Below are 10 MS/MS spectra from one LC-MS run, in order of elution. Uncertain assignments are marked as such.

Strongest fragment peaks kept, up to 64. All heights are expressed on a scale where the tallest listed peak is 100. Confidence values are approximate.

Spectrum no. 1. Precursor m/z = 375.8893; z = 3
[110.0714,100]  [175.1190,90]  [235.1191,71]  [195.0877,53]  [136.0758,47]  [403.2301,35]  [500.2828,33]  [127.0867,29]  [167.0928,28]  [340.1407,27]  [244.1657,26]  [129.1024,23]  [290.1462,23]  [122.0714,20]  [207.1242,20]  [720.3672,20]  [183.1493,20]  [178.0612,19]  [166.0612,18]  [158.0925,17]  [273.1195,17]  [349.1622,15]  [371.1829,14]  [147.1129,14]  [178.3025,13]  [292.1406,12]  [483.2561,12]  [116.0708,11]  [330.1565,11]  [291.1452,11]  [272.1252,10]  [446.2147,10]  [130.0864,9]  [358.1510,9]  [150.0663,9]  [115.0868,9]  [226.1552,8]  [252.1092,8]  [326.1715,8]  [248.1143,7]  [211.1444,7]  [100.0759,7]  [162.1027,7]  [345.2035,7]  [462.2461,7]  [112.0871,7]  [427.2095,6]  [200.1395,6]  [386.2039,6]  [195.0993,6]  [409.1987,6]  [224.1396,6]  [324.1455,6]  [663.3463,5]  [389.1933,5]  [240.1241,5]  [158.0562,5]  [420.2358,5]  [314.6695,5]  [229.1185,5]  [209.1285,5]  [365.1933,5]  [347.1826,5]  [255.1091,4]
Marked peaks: 147.1129 -> y1, 244.1657 -> y2, 195.0877 -> b2, 292.1406 -> b3, 272.1252 -> b5^2, 129.1024 -> y1-H2O, 130.0864 -> y1-NH3, 226.1552 -> y2-H2O, 167.0928 -> a2, 349.1622 -> int(PHN), 365.1933 -> int(HNL), 462.2461 -> int(PHNL), 110.0714 -> imm H
Leading candidate: GHPHNLLLPK (0.75)

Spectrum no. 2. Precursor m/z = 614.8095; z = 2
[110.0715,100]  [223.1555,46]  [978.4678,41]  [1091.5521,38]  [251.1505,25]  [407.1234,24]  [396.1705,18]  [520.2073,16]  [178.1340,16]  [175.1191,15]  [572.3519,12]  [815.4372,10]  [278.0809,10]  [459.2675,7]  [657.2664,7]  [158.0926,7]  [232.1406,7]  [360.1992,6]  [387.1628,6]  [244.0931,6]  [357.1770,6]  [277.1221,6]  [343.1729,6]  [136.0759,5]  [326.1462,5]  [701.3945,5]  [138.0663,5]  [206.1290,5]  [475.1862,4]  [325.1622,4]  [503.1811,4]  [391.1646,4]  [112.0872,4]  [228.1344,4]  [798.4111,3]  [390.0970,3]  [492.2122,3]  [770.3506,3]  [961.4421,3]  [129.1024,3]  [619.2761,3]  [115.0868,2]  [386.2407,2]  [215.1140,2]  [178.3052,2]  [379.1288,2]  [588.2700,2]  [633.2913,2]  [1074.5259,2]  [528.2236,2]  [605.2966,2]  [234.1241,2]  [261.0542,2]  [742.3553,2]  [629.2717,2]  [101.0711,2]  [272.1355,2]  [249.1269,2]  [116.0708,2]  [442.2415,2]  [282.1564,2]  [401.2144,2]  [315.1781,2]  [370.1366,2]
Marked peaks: 175.1191 -> y1, 232.1406 -> y2, 360.1992 -> y3, 459.2675 -> y4, 572.3519 -> y5, 701.3945 -> y6, 815.4372 -> y7, 978.4678 -> y8, 1091.5521 -> y9, 251.1505 -> b2, 528.2236 -> b4, 657.2664 -> b5, 770.3506 -> b6, 158.0926 -> y1-NH3, 215.1140 -> y2-NH3, 343.1729 -> y3-NH3, 442.2415 -> y4-NH3, 798.4111 -> y7-NH3, 961.4421 -> y8-NH3, 1074.5259 -> y9-NH3, 396.1705 -> b3-H2O, 223.1555 -> a2, 629.2717 -> a5, 742.3553 -> a6, 228.1344 -> int(VQ), 244.0931 -> int(NE), 249.1269 -> int(LM[+31.9898]-CO), 277.1221 -> int(LM[+31.9898]), 278.0809 -> int(M[+31.9898]N), 357.1770 -> int(NEL), 391.1646 -> int(LM[+31.9898]N), 407.1234 -> int(M[+31.9898]NE), 520.2073 -> int(LM[+31.9898]NE), 101.0711 -> imm Q, 110.0715 -> imm H, 112.0872 -> imm R-NH3
Leading candidate: HLM[+31.9898]NELVQGR (0.90)
PTMs: dioxidation on M3 | Formula: C50H85N17O17S | Monoisotopic mass: 1227.6030 Da | Bond coverage: 9 of 9

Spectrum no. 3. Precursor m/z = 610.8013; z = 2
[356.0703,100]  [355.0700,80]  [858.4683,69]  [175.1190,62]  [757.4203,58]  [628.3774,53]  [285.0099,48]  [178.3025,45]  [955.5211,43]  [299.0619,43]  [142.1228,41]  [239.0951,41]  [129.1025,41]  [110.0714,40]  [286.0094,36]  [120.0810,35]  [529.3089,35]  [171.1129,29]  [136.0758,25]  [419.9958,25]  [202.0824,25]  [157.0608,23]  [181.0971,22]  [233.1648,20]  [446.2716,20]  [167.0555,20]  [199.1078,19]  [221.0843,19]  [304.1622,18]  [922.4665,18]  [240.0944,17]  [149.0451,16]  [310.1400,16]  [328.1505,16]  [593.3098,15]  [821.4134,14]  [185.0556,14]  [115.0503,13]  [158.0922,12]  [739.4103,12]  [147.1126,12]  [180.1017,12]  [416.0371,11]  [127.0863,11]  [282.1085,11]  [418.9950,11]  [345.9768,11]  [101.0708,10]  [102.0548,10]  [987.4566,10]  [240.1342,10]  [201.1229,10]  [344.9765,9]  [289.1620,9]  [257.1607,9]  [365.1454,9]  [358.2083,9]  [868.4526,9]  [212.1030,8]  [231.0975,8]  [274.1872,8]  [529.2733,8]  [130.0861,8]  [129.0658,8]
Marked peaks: 175.1190 -> y1, 274.1872 -> y2, 446.2716 -> y4, 593.3098 -> y5, 821.4134 -> y7, 922.4665 -> y8, 202.0824 -> b2, 158.0922 -> y1-NH3, 257.1607 -> y2-NH3, 358.2083 -> y3-NH3, 529.3089 -> y5-CH4SO, 628.3774 -> y6-CH4SO, 757.4203 -> y7-CH4SO, 858.4683 -> y8-CH4SO, 955.5211 -> y9-CH4SO, 185.0556 -> b2-NH3, 282.1085 -> b3-NH3, 102.0548 -> imm E
Leading candidate: SNPTEVM[+15.9949]ATVR (0.90)
PTMs: oxidation on M7 | Formula: C49H85N15O19S | Monoisotopic mass: 1219.5867 Da | Bond coverage: 7 of 10

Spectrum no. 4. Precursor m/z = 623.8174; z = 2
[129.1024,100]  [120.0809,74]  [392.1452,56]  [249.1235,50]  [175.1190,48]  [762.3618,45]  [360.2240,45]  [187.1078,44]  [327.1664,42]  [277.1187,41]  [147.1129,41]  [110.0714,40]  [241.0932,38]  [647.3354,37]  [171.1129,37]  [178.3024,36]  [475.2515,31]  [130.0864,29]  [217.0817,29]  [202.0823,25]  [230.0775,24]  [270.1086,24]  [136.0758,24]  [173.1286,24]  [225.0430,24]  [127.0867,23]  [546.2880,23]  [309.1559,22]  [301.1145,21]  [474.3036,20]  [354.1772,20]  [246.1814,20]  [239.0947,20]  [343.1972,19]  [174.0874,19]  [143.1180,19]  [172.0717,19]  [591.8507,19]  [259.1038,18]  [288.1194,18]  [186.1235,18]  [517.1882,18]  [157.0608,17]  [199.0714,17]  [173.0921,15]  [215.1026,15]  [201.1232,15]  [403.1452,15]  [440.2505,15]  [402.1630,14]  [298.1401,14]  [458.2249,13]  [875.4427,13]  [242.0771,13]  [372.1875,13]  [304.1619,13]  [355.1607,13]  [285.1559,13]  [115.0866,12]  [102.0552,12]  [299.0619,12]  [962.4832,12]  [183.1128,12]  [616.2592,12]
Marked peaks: 147.1129 -> y1, 246.1814 -> y2, 360.2240 -> y3, 475.2515 -> y4, 546.2880 -> y5, 647.3354 -> y6, 762.3618 -> y7, 875.4427 -> y8, 962.4832 -> y9, 171.1129 -> b2, 285.1559 -> b3, 372.1875 -> b4, 129.1024 -> y1-H2O, 130.0864 -> y1-NH3, 343.1972 -> y3-NH3, 458.2249 -> y4-NH3, 354.1772 -> b4-H2O, 355.1607 -> b4-NH3, 143.1180 -> a2, 241.0932 -> int(GNS-H2O), 259.1038 -> int(GNS), 270.1086 -> int(DTA-H2O), 288.1194 -> int(DTA), 301.1145 -> int(ADN), 402.1630 -> int(TADN), 403.1452 -> int(DTAD)
Leading candidate: LGNSLDTADNVK (0.99)
PTMs: none | Formula: C51H87N15O21 | Monoisotopic mass: 1245.6201 Da | Bond coverage: 10 of 11

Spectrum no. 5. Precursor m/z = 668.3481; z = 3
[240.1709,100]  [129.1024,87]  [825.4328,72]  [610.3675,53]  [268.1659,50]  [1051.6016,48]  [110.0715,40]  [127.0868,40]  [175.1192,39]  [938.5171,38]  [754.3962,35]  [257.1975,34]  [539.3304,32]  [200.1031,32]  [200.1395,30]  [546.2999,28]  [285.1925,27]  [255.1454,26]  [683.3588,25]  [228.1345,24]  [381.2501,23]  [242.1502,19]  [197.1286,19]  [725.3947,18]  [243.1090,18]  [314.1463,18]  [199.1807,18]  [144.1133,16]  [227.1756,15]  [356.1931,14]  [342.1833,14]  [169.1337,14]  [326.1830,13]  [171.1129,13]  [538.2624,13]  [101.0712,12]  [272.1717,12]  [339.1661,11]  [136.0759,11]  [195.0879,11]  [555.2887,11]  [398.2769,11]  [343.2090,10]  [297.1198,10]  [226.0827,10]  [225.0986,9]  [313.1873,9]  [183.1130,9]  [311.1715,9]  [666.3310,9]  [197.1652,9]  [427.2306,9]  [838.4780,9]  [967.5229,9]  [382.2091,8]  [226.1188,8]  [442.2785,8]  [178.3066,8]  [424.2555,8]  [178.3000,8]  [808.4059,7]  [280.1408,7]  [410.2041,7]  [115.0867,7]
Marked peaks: 175.1192 -> y1, 272.1717 -> y2, 343.2090 -> y3, 442.2785 -> y4, 539.3304 -> y5, 610.3675 -> y6, 725.3947 -> y7, 838.4780 -> y8, 967.5229 -> y9, 255.1454 -> y2-NH3, 326.1830 -> y3-NH3, 101.0712 -> imm Q, 110.0715 -> imm H
Leading candidate: VKNN[+0.9840]GHSAQVEIDAPVAPR (0.50); VKNNGHSAQ[+0.9840]VEIDAPVAPR (0.30); VKN[+0.9840]NGHSAQVEIDAPVAPR (0.10)

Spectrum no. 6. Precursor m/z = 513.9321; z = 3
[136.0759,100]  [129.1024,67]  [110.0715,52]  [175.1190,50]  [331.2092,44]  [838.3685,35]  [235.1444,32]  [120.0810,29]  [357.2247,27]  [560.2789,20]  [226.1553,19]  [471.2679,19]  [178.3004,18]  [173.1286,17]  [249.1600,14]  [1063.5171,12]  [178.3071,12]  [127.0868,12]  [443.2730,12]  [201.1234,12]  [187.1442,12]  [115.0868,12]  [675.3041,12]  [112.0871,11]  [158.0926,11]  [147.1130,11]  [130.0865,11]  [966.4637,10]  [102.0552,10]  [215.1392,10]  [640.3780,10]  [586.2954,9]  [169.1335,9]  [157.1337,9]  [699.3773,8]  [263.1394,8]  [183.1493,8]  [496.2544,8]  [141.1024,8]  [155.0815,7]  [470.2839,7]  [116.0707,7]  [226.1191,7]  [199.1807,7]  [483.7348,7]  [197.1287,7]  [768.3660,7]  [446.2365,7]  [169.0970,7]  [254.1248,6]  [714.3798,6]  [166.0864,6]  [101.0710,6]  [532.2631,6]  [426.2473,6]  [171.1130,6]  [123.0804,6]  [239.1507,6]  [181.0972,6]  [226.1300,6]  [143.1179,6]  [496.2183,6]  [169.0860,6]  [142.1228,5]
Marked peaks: 175.1190 -> y1, 331.2092 -> y3, 446.2365 -> y4, 560.2789 -> y5, 675.3041 -> y6, 838.3685 -> y7, 966.4637 -> y8, 483.7348 -> y8^2, 1063.5171 -> y9, 532.2631 -> y9^2, 263.1394 -> b2, 158.0926 -> y1-NH3, 235.1444 -> a2, 112.0871 -> imm R-NH3, 136.0759 -> imm Y
Leading candidate: VYLTPKYDNN[+0.9840]GVR (0.99)
PTMs: deamidation on N10 | Formula: C69H106N18O22 | Monoisotopic mass: 1538.7729 Da | Bond coverage: 9 of 12

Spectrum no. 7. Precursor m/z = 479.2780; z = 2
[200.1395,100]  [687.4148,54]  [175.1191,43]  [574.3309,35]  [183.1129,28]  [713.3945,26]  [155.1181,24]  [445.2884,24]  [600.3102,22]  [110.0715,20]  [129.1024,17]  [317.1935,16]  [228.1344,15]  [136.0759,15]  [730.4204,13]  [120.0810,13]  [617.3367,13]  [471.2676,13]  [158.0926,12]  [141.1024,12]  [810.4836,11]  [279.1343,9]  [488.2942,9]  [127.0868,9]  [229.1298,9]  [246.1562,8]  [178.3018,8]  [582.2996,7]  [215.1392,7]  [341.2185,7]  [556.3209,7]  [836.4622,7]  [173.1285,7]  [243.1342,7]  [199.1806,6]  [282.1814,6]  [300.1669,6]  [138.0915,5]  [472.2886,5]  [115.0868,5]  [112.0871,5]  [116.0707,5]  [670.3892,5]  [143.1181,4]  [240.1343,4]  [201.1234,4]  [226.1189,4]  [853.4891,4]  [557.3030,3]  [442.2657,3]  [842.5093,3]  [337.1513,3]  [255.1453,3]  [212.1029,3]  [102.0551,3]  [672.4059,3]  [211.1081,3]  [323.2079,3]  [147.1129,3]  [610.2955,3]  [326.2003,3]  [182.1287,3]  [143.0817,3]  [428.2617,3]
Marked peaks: 175.1191 -> y1, 246.1562 -> y2, 317.1935 -> y3, 488.2942 -> y4, 617.3367 -> y5, 730.4204 -> y6, 228.1344 -> b2, 341.2185 -> b3, 158.0926 -> y1-NH3, 229.1298 -> y2-NH3, 300.1669 -> y3-NH3, 471.2676 -> y4-NH3, 600.3102 -> y5-NH3, 713.3945 -> y6-NH3, 211.1081 -> b2-NH3, 323.2079 -> b3-H2O, 200.1395 -> a2, 115.0868 -> int(AA-CO), 143.0817 -> int(AA), 215.1392 -> int(LE-CO), 243.1342 -> int(LE), 102.0551 -> imm E, 112.0871 -> imm R-NH3
Leading candidate: NLLEK[+43.0058]AAR (0.55); [+43.0058]-NLLEKAAR (0.15)
The site of the modification is ambiguous.

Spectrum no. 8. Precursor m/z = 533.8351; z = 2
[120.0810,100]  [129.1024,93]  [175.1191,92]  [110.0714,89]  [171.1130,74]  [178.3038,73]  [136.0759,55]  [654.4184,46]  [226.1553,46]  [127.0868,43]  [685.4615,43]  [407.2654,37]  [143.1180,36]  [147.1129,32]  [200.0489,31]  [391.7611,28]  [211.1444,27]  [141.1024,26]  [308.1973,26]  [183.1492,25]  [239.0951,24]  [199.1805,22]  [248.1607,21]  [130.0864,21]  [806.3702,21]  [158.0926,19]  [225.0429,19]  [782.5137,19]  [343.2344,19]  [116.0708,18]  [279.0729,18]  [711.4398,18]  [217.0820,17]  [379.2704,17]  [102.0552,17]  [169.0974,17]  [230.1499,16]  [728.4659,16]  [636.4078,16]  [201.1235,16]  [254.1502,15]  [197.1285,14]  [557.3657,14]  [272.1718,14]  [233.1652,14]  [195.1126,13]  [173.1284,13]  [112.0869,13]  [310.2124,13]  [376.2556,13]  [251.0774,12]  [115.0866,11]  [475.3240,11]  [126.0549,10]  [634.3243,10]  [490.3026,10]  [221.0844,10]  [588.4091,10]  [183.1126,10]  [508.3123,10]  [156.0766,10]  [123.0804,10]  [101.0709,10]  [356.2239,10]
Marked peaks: -
Leading candidate: unknown

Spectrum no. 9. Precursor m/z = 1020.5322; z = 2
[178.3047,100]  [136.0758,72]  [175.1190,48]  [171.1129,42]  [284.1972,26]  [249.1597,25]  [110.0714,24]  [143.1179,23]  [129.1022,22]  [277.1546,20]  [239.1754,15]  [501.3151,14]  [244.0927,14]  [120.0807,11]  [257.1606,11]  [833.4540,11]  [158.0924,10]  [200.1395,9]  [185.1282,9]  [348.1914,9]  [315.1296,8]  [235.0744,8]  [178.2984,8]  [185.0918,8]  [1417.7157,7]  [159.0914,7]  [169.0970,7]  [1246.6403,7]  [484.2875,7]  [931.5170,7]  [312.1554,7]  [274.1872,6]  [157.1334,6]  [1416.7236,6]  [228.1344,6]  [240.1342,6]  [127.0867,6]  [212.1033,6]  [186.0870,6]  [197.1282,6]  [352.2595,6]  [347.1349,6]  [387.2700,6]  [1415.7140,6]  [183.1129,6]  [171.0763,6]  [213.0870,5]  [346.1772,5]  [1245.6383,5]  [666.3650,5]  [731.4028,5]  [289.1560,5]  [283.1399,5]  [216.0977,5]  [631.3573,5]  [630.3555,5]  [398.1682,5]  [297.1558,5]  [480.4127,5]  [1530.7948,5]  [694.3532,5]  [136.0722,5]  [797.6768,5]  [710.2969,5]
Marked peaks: 175.1190 -> y1, 274.1872 -> y2, 387.2700 -> y3, 501.3151 -> y4, 630.3555 -> y5, 731.4028 -> y6, 931.5170 -> y8, 1245.6383 -> y11, 171.1129 -> b2, 284.1972 -> b3, 158.0924 -> y1-NH3, 257.1606 -> y2-NH3, 484.2875 -> y4-NH3, 1415.7140 -> y13-CH4SO, 143.1179 -> a2, 315.1296 -> int(ANE), 348.1914 -> int(ALY), 136.0758 -> imm Y, 631.3573 -> y5+i, 1246.6403 -> y11+i, 1416.7236 -> y13-CH4SO+i, 1417.7157 -> y13-CH4SO+2i
Leading candidate: VALYLSM[+15.9949]ANEVTTENIVR at M+1 (0.99)
PTMs: oxidation on M7 | Formula: C88H147N23O30S | Monoisotopic mass: 2038.0405 Da | Bond coverage: 10 of 17

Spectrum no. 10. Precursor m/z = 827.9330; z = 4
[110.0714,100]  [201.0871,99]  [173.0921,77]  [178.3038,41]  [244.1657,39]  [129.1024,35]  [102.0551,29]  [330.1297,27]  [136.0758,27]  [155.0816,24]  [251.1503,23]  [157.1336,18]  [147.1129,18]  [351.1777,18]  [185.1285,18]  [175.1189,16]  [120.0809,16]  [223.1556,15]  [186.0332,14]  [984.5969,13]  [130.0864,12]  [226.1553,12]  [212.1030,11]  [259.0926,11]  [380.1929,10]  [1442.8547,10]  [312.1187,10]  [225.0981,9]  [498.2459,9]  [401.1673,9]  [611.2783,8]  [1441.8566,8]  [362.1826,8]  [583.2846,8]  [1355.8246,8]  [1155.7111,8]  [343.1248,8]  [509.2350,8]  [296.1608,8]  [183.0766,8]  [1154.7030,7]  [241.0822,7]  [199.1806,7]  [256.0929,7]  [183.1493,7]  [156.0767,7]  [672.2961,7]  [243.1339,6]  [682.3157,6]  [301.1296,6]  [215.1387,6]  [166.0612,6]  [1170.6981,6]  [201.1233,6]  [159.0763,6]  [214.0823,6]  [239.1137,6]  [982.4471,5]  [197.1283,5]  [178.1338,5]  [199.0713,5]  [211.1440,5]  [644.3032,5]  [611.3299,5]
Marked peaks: 147.1129 -> y1, 244.1657 -> y2, 984.5969 -> y8, 1154.7030 -> y10, 1441.8566 -> y13, 201.0871 -> b2, 330.1297 -> b3, 401.1673 -> b4, 129.1024 -> y1-H2O, 130.0864 -> y1-NH3, 226.1553 -> y2-H2O, 183.0766 -> b2-H2O, 312.1187 -> b3-H2O, 173.0921 -> a2, 157.1336 -> int(AL-CO), 159.0763 -> int(AS), 183.1493 -> int(LP-CO), 185.1285 -> int(AL), 201.1233 -> int(SL), 211.1440 -> int(LP), 212.1030 -> int(PN), 215.1387 -> int(EL-CO), 223.1556 -> int(LH-CO), 225.0981 -> int(HS), 241.0822 -> int(EE-H2O), 243.1339 -> int(EL), 251.1503 -> int(LH), 259.0926 -> int(EE), 301.1296 -> int(YH), 362.1826 -> int(ELH-H2O), 380.1929 -> int(ELH), 509.2350 -> int(HLEE), 102.0551 -> imm E, 110.0714 -> imm H, 120.0809 -> imm F, 136.0758 -> imm Y, 1155.7111 -> y10+i, 1442.8547 -> y13+i
Leading candidate: AEEALASGSELHLEEYHSSLGLPNRFLLPK at M+1 (0.90)
PTMs: none | Formula: C148H231N39O47 | Monoisotopic mass: 3306.6885 Da | Bond coverage: 8 of 29

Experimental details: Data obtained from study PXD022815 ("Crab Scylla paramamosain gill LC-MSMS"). Organism(s): Scylla paramamosain. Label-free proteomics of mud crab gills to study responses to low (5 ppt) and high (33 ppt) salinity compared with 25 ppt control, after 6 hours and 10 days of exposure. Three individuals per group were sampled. enzyme=trypsin. Acquired on Orbitrap Fusion Lumos with HCD.